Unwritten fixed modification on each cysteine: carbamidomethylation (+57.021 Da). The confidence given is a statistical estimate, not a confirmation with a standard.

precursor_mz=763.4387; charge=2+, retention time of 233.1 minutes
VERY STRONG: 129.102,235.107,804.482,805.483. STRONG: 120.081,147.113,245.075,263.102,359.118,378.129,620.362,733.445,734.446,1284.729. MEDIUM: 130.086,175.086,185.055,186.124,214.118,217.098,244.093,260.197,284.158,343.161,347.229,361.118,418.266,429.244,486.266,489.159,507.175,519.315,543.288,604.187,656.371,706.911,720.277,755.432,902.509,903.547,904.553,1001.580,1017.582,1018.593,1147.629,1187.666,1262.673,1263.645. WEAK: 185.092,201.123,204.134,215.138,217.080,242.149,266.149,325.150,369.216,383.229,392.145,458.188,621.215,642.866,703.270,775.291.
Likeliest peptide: (+42.01)-AKPSVVFVLGGPGAGK, 0.99
PTMs: acetylation on the N-terminus; Molecular formula: C71H116N18O19; Monoisotopic mass: 1524.8664 Da; Error: -2.3 ppm; Protein: UMP-CMP kinase (TRIADDRAFT_24660, B3RTI6); Protein positions: 2-17; Order not fixed by the main ion series: S4-V5, P12-A14
Marked peaks: 147.11 -> y1 +K; 204.13 -> y2 +G; 429.24 -> y5 +PGA; 486.27 -> y6 +G; 543.29 -> y7 +G; 656.37 -> y8 +L; 755.43 -> y9 +V; 902.51 -> y10 +F; 1001.58 -> y11 +V; 1187.67 -> y13 +SV; 1284.73 -> y14 +P; 642.87 -> y14²⁺; 706.91 -> y15²⁺ +K; 242.15 -> b2 +(+42.01)-AK; 129.10 -> y1-H2O; 130.09 -> y1-NH3; 186.12 -> y2-H2O; 120.08 -> Imm-F
Apparently also in the isolation window: DFDENVALTTASLK [z=2] - 260.20 -> y2; 263.10 -> b2; 347.23 -> y3; 378.13 -> b3; 418.27 -> y4; 519.32 -> y5; 620.36 -> y6; 621.22 -> b5; 720.28 -> b6; 733.45 -> y7; 804.48 -> y8; 903.55 -> y9

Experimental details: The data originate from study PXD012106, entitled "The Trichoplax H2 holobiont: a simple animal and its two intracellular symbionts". Derived from Trichoplax sp. H2. Experimental condition: material: whole animals. Peptides were generated by digestion with trypsin. Setup: Q Exactive, HCD.